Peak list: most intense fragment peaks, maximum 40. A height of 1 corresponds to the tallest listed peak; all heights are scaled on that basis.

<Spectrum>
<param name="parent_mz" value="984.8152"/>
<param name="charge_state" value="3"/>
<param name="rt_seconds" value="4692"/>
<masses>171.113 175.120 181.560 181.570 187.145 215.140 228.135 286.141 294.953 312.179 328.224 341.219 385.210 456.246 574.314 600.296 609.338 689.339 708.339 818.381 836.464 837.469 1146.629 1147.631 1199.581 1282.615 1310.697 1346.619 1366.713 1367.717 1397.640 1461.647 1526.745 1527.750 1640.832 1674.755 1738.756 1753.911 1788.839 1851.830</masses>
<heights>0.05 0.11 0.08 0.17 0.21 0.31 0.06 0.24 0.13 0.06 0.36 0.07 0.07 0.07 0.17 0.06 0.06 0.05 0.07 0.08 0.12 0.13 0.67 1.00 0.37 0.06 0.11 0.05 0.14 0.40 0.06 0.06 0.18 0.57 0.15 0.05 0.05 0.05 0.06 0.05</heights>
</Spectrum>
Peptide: GIDVK[+42.0106]GINYVINYDM[+15.9949]PGNIEDYVHR (99%)
PTMs: acetylation on K5 and oxidation on M15 | Precursor error: +3.9 ppm | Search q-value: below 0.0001 | Protein match: ATP-dependent RNA helicase DBP2 (DBP2, P24783) | Order not shown by the fragments: G1-I2, K5-V10, N12-Y13, P16-I19, Y22-V23
Peaks accounted for: b2 171.113 | y1 175.120 | b3 286.141 | y2 312.179 | internal-K[+42.0106]GI 341.219 | b4 385.210 | y4 574.314 | y10^2 600.296 | y5 689.339 | y6 818.381 | y10 1199.581 | y11-64 1282.615 | y11 1346.619 | y12-64 1397.640 | y12 1461.647 | y14-64 1674.755 | y14 1738.756 | y15 1851.830

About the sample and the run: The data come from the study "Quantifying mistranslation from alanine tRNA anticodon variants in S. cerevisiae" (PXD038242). Organism of origin: Saccharomyces cerevisiae. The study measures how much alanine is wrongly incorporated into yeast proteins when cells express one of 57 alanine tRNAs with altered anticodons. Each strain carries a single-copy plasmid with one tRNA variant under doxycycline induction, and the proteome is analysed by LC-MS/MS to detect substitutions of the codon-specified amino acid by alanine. Sample conditions: material: cells; medium: medium lacking leucine and uracil. enzyme=trypsin. Which instrument and fragmentation? Orbitrap Eclipse and HCD.